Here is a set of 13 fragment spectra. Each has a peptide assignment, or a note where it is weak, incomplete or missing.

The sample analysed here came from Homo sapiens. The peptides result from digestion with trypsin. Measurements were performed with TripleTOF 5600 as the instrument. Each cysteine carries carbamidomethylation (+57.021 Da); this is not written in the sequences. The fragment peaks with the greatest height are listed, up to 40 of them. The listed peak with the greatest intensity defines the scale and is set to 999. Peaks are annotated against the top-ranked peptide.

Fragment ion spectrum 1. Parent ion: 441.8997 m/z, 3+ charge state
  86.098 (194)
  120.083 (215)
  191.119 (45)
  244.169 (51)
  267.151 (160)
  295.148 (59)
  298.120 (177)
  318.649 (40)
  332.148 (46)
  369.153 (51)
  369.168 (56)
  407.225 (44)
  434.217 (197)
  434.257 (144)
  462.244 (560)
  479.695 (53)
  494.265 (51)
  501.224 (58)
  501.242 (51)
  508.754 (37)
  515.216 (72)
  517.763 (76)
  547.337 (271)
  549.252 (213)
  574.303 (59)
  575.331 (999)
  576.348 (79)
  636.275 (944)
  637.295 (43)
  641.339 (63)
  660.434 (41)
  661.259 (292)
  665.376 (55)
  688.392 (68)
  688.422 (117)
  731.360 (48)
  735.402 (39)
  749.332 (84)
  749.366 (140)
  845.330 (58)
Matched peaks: y3 434.217; y4 549.252; y5 636.275; y6 749.366; b4 462.244; b5 575.331; b6 688.422; y6-H2O 731.360; a5 547.337; imm L/I 86.098; imm F 120.083
Best candidate: RFSALLSDCVR
P(correct): 99%
Error: +0.6 ppm
Taxon: Homo sapiens

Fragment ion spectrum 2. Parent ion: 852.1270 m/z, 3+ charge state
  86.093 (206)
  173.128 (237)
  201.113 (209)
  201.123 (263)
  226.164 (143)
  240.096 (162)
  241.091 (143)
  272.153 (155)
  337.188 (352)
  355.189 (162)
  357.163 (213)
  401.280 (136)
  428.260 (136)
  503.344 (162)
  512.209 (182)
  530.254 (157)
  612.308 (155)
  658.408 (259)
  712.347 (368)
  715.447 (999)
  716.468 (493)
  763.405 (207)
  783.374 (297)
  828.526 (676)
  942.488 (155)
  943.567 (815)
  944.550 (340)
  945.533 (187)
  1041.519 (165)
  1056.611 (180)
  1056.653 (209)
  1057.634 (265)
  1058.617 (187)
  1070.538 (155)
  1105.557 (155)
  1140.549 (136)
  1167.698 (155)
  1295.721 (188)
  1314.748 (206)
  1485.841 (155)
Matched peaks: y3 401.280; y6 715.447; b2 201.123; y10-H2O 1070.538; a2 173.128; imm L/I 86.093
Best candidate: LSQTYLYRASLGLGSDNNSLLLR
P(correct): 45%
Other contenders: anything else [55%]

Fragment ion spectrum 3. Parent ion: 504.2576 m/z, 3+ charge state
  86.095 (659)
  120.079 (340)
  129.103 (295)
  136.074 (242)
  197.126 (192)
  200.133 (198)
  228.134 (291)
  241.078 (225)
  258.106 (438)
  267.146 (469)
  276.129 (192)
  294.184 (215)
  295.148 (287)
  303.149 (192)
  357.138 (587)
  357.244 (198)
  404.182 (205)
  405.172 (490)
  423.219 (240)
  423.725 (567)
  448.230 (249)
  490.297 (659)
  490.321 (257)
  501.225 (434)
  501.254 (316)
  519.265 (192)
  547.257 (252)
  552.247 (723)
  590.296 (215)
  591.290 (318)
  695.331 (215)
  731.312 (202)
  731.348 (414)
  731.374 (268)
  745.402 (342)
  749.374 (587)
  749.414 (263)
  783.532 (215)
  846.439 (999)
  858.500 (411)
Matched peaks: y2 294.184; y3^2 197.126; y4 490.297; y7 749.374; y8 846.439; y8^2 423.725; b2 295.148; b4 552.247; y1-H2O 129.103; y7-H2O 731.374; a2 267.146; imm L/I 86.095; imm F 120.079
Best candidate: FFQELPGSDPVFK
P(correct): 99%
Error: +0.4 ppm

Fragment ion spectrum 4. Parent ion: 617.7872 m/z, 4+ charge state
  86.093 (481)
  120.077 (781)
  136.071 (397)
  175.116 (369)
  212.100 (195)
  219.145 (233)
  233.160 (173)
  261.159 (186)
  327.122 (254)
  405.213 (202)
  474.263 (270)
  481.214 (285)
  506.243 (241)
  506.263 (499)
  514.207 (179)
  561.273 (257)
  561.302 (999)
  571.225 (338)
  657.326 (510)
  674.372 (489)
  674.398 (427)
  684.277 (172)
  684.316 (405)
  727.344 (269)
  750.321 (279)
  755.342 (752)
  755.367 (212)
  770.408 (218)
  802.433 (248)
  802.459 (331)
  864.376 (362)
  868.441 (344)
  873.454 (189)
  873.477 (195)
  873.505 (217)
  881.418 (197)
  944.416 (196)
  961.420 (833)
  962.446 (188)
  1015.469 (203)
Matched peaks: y1 175.116; y3 405.213; y4 506.263; y6 750.321; y7 864.376; y8 961.420; y8^2 481.214; b4 514.207; b5 571.225; b6 684.316; b7 755.342; b8 868.441
Best candidate: DNFHGLAIFLDTYPNDETTER
P(correct): 99%
Error: -3.8 ppm
Taxon: Homo sapiens

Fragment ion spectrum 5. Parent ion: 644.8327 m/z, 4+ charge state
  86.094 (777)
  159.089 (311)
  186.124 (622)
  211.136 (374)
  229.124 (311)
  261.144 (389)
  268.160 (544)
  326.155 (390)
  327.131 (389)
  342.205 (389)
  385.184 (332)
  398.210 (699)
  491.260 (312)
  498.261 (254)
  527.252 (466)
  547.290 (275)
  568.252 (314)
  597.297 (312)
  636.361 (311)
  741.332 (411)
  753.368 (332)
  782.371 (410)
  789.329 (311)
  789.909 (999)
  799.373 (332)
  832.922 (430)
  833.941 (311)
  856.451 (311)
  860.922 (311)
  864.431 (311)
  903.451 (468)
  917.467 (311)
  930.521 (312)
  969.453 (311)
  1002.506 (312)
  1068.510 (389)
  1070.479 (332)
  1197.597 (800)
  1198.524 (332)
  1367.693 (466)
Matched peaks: y4 398.210; y5 527.252; y9 969.453; y10 1068.510; y16^2 832.922; b9-NH3 782.371; a2 186.124; imm L/I 86.094
Best candidate: NVGESVAAALSPLGIEVDIDVEHGGK
P(correct): 60%
Other contenders: anything else [40%]

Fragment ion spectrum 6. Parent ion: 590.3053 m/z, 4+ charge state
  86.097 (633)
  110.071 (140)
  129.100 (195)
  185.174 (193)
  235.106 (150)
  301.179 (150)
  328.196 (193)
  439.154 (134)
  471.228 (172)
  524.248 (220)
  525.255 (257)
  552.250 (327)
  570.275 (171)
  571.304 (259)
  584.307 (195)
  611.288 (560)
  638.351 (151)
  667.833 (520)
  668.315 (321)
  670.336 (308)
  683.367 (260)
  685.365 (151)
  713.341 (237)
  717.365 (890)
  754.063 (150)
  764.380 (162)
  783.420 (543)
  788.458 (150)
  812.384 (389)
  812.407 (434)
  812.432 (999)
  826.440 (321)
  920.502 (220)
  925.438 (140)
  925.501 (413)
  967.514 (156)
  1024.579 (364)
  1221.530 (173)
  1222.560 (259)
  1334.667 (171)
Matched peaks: y6 670.336; y7 783.420; y11^2 611.288; y12 1334.667; y12^2 667.833; y13^2 717.365; b7 812.432; b8 925.501; b9 1024.579; SF internal 235.106; GDEH internal 439.154; GRQE internal 471.228; imm L/I 86.097; imm H 110.071
Best candidate: VGRQELEIVIGDEHISFTTSK
P(correct): 90%
Error: -13.0 ppm

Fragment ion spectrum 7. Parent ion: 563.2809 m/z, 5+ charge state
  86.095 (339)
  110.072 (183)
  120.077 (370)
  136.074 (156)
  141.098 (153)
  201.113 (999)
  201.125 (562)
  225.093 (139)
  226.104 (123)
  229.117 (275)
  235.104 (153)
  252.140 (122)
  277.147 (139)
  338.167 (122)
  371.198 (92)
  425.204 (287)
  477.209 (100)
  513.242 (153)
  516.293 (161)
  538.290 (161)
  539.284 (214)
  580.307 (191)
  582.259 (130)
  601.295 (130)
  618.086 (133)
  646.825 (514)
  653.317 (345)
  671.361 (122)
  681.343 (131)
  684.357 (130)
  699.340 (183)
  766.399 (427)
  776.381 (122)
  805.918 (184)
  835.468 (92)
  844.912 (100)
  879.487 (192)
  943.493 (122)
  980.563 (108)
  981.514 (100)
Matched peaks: y3 425.204; y4 538.290; y5 653.317; y6 766.399; y7 879.487; y13^2 805.918; y14^3 580.307; y15^2 943.493; b2 229.117; a2 201.125; imm L/I 86.095; imm H 110.072; imm Y 136.074
Best candidate: DLDFLHSVFQDQHLHTLLDLYDK
P(correct): 90%
Error: -6.6 ppm
Taxon: Homo sapiens

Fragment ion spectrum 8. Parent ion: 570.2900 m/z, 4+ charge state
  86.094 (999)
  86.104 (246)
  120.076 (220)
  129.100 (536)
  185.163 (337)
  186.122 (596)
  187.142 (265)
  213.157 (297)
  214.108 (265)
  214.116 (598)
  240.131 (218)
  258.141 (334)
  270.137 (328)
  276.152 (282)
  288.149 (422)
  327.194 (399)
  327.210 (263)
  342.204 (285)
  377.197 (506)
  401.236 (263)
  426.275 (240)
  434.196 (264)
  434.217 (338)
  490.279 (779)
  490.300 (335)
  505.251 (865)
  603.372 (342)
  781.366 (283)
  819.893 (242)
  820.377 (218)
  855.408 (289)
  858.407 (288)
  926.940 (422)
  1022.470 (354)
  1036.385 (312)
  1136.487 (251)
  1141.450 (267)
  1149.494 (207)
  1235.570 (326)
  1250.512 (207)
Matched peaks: y2 276.152; y3 377.197; y4 490.279; y5 603.372; y13^2 819.893; y15^2 926.940; b2 214.116; b3 327.194; b4 426.275; b13^2 781.366; y1-H2O 129.100; y2-H2O 258.141; a2 186.122; imm L/I 86.094
Best candidate: NVLVTLYERDEDNNLLTEK
P(correct): 90%
Error: -7.9 ppm
Taxon: Homo sapiens

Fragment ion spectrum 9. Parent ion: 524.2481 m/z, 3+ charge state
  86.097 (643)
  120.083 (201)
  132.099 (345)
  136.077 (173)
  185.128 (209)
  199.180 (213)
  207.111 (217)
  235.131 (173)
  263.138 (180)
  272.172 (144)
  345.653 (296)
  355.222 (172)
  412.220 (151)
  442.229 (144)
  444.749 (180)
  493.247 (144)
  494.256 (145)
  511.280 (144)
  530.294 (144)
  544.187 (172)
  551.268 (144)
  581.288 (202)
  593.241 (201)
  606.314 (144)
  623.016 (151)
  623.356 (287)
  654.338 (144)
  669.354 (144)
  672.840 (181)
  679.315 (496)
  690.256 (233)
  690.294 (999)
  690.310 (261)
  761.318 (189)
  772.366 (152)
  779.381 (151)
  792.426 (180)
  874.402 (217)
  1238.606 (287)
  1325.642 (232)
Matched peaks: y5 593.241; y6 690.294; y6^2 345.653; y7 761.318; y8 874.402; b2 263.138; b4-H2O 493.247; b5-H2O 679.315; LA internal 185.128; PSDED internal 544.187; imm L/I 86.097; imm F 120.083; imm Y 136.077
Best candidate: VYFTWLAPSDEDK
P(correct): 90%
Error: -8.0 ppm
Taxon: Homo sapiens

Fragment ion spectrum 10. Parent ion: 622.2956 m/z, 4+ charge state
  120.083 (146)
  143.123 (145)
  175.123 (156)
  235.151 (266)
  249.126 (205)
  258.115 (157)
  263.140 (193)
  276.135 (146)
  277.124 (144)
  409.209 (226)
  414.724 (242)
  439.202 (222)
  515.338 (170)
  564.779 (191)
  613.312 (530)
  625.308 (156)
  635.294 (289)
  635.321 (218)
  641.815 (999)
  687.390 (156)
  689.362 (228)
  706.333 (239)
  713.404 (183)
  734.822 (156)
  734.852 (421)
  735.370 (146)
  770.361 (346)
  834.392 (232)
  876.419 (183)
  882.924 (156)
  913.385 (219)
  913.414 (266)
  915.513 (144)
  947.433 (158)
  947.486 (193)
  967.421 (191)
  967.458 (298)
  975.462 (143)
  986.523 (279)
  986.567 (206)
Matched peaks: y1 175.123; y6 713.404; y7^2 414.724; y11^2 564.779; y12^2 613.312; y12^3 409.209; y13^2 641.815; y14^2 706.333; y15^2 734.852; y16^2 770.361; y18^2 834.392; y19^2 882.924; b2 263.140; b5 625.308; b8 876.419; b9 947.486; FQ internal 276.135; YFQ internal 439.202; imm F 120.083
Best candidate: VYFQSPPGAAGEGPGGADDEGPVRR
P(correct): 99%
Error: -3.6 ppm
Taxon: Homo sapiens

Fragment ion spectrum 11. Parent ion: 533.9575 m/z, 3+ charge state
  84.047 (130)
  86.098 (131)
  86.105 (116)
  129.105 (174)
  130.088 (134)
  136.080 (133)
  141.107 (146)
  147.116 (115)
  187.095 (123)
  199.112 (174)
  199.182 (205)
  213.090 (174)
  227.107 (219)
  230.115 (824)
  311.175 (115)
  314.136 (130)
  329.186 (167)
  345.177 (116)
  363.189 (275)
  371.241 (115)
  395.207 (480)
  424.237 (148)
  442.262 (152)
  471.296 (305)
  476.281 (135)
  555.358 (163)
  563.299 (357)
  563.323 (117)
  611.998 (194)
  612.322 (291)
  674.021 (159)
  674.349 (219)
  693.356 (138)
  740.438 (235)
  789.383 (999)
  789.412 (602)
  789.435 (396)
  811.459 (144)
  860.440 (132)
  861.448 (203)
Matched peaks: y3 363.189; y5 563.299; y7 789.412; y7^2 395.207; y8 860.440; b4 442.262; b5 555.358; b7 740.438; b8 811.459; y1-H2O 129.105; y1-NH3 130.088; y3-H2O 345.177; a2 199.182; LQS-H2O internal 311.175; PES internal 314.136; LQS internal 329.186; imm L/I 86.098
Best candidate: LLQSIGQAPESISEK
P(correct): 90%
Error: -0.5 ppm
Taxon: Homo sapiens

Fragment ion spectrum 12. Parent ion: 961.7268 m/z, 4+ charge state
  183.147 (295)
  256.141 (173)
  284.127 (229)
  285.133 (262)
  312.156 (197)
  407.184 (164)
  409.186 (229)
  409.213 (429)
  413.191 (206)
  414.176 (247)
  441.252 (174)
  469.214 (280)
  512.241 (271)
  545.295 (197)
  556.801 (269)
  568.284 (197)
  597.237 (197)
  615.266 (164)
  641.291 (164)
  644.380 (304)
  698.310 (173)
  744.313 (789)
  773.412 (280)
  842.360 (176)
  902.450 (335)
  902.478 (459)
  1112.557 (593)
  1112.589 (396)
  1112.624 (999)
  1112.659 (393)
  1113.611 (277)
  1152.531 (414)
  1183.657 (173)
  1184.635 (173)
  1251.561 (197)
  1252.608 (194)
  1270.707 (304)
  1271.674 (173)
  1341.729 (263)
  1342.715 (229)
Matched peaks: y5 545.295; y6 644.380; y7 773.412; y8 902.450; y10 1112.589; y10^2 556.801; b2 285.133; b5 615.266; b6 744.313; b10 1152.531; b11 1251.561; y4-NH3 441.252; PVD internal 312.156; PWEVE internal 641.291; PWEVEG internal 698.310
Best candidate: FHSGWEPPVDVLQEAPWEVEGLASAPIEEVSPVSR
P(correct): 90%
Error: -0.3 ppm
Taxon: Homo sapiens

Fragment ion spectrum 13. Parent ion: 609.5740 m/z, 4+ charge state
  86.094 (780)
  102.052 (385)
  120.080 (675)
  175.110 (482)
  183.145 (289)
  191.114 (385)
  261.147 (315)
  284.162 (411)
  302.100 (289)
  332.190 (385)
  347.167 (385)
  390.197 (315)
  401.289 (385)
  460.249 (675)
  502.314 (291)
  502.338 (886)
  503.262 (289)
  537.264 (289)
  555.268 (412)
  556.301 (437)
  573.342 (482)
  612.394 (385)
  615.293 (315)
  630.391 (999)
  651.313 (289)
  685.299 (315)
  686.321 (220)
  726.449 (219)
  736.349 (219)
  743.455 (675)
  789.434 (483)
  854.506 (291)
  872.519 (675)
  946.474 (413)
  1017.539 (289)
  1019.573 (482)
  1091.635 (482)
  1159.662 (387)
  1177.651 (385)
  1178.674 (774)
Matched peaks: y3 401.289; y4 502.338; y5 630.391; y7 872.519; y8 1019.573; y10 1177.651; b3 332.190; b4 460.249; b5 573.342; y5-H2O 612.394; y6-NH3 726.449; y7-H2O 854.506; y10-H2O 1159.662; FAQ internal 347.167; imm L/I 86.094; imm F 120.080
Best candidate: LFAQLAGEDAEISAFELQTILR
P(correct): 90%
Error: -3.1 ppm
Taxon: Homo sapiens